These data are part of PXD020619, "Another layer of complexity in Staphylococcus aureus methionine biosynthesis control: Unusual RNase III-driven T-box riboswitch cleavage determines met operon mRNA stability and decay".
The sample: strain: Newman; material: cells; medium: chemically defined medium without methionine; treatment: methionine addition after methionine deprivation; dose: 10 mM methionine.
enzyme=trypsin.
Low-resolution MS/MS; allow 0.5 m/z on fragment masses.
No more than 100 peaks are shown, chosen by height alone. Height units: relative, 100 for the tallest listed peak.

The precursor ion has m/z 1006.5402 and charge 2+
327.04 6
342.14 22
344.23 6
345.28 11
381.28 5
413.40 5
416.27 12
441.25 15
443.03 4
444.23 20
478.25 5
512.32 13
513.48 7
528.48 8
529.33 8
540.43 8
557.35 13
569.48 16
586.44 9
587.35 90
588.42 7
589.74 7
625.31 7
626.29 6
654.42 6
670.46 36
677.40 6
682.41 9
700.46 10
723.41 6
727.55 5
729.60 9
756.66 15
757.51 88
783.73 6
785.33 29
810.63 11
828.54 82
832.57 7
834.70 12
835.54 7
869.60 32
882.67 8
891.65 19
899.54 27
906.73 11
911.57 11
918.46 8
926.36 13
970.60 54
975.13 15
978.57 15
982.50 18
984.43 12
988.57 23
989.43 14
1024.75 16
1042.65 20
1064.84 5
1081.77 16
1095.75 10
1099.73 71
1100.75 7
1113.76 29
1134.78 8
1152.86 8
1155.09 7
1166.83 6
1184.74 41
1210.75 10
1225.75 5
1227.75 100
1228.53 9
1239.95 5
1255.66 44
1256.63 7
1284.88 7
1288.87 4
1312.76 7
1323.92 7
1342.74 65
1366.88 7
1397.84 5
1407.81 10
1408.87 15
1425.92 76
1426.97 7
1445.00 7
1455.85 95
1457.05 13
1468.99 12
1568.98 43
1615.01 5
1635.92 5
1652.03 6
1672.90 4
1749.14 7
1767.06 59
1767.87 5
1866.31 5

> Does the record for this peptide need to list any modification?
No reportable modification.

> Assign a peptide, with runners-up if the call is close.
MVNVILDKEAAAGLPEDVK, secure

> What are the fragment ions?
y5 = 587.35 | y6 +L = 700.46 | y7 +G = 757.51 | y8 +A = 828.54 | y9 +A = 899.54 | y10 +A = 970.60 | y11 +E = 1099.73 | y12 +K = 1227.75 | y13 +D = 1342.74 | y14 +L = 1455.85 | y15 +I = 1568.98 | y16^2 +V = 834.70 | y17^2 +N = 891.65 | b3 +MVN = 345.28 | b4 +V = 444.23 | b5 +I = 557.35 | b6 +L = 670.46 | b9 +DKE = 1042.65 | b10 +A = 1113.76 | b11 +A = 1184.74 | b12 +A = 1255.66 | b13 +G = 1312.76 | b14 +L = 1425.92 | b16 +PE = 1652.03 | b17 +D = 1767.06 | y3-NH3 = 344.23 | y5-H2O = 569.48 | y6-H2O = 682.41 | y12-NH3 = 1210.75 | b5-NH3 = 540.43 | b10-H2O = 1095.75 | b11-H2O = 1166.83 | b14-H2O = 1407.81 | b14-NH3 = 1408.87 | a4 = 416.27 | a13 = 1284.88 | a14 = 1397.84 | y15^2 or b7 = 785.33 | y17-H2O^2 or y9-NH3 = 882.67 | y5 isotope = 588.42 | y11 isotope = 1100.75 | b12 isotope = 1256.63 | b14 isotope = 1426.97 | y14 isotope = 1457.05 | b17 isotope = 1767.87

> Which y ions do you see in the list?
y5, y6, y7, y8, y9, y10, y11, y12, y13, y14, y15, y16 and y17.

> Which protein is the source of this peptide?
Uncharacterized protein (NWMN_1746, A0A0H3KHB9), residues 173 to 191.

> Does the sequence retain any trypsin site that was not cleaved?
1; cleavage was missed after K8.